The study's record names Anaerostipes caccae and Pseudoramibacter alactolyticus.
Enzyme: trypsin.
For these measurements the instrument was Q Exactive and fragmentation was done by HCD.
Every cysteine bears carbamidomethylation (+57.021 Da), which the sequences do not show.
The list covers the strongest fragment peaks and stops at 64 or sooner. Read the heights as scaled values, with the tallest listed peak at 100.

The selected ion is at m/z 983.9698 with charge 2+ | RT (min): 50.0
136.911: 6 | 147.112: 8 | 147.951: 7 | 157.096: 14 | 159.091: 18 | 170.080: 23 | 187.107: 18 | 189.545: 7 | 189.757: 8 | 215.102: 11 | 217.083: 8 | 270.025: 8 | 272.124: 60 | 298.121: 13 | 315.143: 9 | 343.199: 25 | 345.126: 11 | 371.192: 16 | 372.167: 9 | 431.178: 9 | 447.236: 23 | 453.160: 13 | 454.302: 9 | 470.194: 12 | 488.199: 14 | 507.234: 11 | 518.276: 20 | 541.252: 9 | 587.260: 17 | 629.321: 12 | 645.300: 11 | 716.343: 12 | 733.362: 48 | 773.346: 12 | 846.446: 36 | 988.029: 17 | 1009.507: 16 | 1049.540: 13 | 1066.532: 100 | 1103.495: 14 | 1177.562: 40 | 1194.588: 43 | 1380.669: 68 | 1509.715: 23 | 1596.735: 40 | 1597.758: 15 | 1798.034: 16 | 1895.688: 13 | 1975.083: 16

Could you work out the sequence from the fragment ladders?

A precursor at m/z 983.9698 with charge 2+ means a neutral mass of 1965.925 Da.

y series, reading in from the C-terminus, initial value water plus a proton (19.018):
y1 147.112: +128.094 = K
y3 447.236: +300.124 = a mass that would fit H + Y, or N + W
y4 518.276: +71.040 = A
y6 733.362: +215.086 = a mass that would fit N + T, or Q + S
y7 846.446: +113.084 = L/I
y8 1009.507: +163.061 = Y
y9 1066.532: +57.025 = G
y10 1194.588: +128.056 = Q
y11 1380.669: +186.081 = W
y12 1509.715: +129.046 = E
y13 1596.735: +87.020 = S
Gap from the last y ion to MH+: 370.20 = an unread stretch

The b-ion series, read from the N-terminus, with a start of 1.007 (one proton):
b? 157.096: +156.089 = a mass that would fit R, or G + V
b? 272.124: +115.028 = D
b? 371.192: +99.068 = V
b? 587.260: +216.068 = a mass that would fit D + T, or E + S
b? 773.346: +186.086 = W

So far the sequence reads <gap 156.089>DVSEWQGYL<gap 215.086>A<gap 300.124>K, with masses in place of the unread parts. Each L may be isoleucine.

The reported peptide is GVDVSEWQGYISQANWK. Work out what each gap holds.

The gap of 156.089 is GV, calculated 156.090.
The gap of 215.086 is SQ, calculated 215.091.
The gap of 300.124 is NW, calculated 300.122.
Whole peptide: calculated 1965.922 Da, measured 1965.925.

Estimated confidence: 0.99
Matched peaks:
- 147.112: y1
- 157.096: b2
- 159.091: imm(W)
- 187.107: internal VS
- 215.102: internal VD
- 217.083: internal SE
- 272.124: b3
- 315.143: internal WQ
- 343.199: a4
- 371.192: b4
- 372.167: internal WQG
- 431.178: internal DVSE
- 447.236: y3
- 518.276: y4
- 587.260: b6
- 733.362: y6
- 773.346: b7
- 846.446: y7
- 1009.507: y8
- 1066.532: y9
- 1177.562: y10-NH3
- 1194.588: y10
- 1380.669: y11
- 1509.715: y12
- 1596.735: y13